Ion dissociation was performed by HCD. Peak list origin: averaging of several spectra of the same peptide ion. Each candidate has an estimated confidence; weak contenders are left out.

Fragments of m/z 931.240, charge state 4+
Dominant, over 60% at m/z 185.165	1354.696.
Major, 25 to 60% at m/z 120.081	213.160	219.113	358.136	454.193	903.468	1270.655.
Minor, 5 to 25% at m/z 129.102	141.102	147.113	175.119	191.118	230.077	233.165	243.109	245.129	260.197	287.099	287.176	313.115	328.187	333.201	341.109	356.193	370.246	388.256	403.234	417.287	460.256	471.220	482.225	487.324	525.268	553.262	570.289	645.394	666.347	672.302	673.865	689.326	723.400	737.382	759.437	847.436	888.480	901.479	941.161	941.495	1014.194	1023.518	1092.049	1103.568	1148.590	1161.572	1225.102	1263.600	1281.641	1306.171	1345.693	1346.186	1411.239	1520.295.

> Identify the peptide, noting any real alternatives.
LVDNGAIAFIPAPFLHAVRDELVC[+57.0215]SQENGTVQIK (99%)

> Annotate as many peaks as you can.
y1 = 147.113, y2 = 260.197, y3 = 388.256, y4 = 487.324, y6 = 645.394, y7 = 759.437, y8 = 888.480, y10 = 1103.568, y11 = 1263.600, y18²⁺ = 1023.518, y19²⁺ = 1092.049, y20²⁺ = 1148.590, y22²⁺ = 1270.655, y22³⁺ = 847.436, y23²⁺ = 1306.171, y24²⁺ = 1354.696, y24³⁺ = 903.468, y25²⁺ = 1411.239, y25³⁺ = 941.161, y27²⁺ = 1520.295, b2 = 213.160, b3 = 328.187, b6 = 570.289, b9 = 901.479, y1-H2O = 129.102, y3-H2O = 370.246, y24-NH3²⁺ = 1346.186, b5-NH3 = 482.225, b6-NH3 = 553.262, b7-NH3 = 666.347, b8-NH3 = 737.382, a2 = 185.165, internal-AF-CO = 191.118, internal-AF = 219.113, internal-DN = 230.077, internal-NGA = 243.109, internal-PF = 245.129, internal-DNG = 287.099, internal-NGAI = 356.193, internal-DNGA = 358.136, internal-AIAF = 403.234, immonium F = 120.081, y25³⁺ iso1 = 941.495